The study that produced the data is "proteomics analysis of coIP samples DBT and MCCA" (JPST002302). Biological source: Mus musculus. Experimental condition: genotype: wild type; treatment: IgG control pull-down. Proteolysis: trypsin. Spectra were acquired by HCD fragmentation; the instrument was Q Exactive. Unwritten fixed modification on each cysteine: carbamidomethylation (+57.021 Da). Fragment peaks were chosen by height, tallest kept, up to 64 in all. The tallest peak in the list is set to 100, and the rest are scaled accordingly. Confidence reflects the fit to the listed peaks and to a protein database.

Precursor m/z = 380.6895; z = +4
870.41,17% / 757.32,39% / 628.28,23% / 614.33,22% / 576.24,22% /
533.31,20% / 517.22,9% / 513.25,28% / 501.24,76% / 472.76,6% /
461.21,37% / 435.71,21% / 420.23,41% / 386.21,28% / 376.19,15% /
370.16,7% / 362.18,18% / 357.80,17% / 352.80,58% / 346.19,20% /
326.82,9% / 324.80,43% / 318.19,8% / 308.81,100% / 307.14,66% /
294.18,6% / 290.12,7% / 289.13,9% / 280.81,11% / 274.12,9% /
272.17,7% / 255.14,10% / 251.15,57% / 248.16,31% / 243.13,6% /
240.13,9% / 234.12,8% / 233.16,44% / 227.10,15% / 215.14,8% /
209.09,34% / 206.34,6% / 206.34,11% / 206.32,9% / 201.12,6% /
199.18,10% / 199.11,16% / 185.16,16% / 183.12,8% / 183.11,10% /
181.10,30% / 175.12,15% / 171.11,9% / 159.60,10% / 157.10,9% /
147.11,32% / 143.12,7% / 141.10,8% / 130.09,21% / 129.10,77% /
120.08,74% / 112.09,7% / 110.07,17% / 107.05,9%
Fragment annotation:
129.10 → y1-H2O
461.21 → b3
147.11 → y1
248.16 → y2
628.28 → b10-NH3²⁺
576.24 → b4
130.09 → y1-NH3
346.19 → b2
183.12 → b1
318.19 → a2
112.09 → imm. R-NH3
472.76 → y8²⁺
Sequence: (+26)-RYDDPEVQKDTK
Reliability: fairly high
Modifications: an acetaldehyde adduct on the N-terminus; Calculated mass: 1518.7314 Da; Share of listed intensity explained: 20%; Protein: Stress-70 protein, mitochondrial (Hspa9, P38647); Location: 127-138; Species: Mus musculus; Neutral mass: 1518.729 Da; Residues whose order the peaks leave open: P5-D10